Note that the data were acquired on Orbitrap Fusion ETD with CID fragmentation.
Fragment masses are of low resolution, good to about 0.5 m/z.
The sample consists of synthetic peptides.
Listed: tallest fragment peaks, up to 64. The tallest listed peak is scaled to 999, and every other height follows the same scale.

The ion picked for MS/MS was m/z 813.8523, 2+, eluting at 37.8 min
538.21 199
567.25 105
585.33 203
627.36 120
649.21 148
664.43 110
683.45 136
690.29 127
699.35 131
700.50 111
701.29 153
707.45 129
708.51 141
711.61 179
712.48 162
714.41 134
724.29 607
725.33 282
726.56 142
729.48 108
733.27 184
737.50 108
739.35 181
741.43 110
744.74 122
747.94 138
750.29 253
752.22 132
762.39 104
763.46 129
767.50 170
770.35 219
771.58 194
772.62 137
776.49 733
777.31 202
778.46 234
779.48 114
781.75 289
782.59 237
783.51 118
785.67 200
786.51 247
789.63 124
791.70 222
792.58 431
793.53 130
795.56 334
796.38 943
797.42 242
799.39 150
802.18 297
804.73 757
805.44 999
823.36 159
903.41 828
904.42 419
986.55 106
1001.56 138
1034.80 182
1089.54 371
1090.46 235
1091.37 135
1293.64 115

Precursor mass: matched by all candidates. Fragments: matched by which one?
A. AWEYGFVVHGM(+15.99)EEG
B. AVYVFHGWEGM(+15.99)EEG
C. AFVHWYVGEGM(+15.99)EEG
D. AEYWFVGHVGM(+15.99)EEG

Selected: C, AFVHWYVGEGM(+15.99)EEG. Looking at matched b and y ions, we get 6 for A, 6 for B, 11 for C and 7 for D.

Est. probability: 99%
Fragment assignments:
538.21	y(5)
649.21	y(6)-H2O
724.29	y(7)
725.33	y(7)+i
776.49	b(13)²⁺ or a(6)
778.46	y(13)²⁺
804.73	prec-H2O²⁺
823.36	y(8)
903.41	b(7)
904.42	b(7)+i
986.55	y(9)
1089.54	b(9)
1090.46	b(9)+i
1293.64	b(11)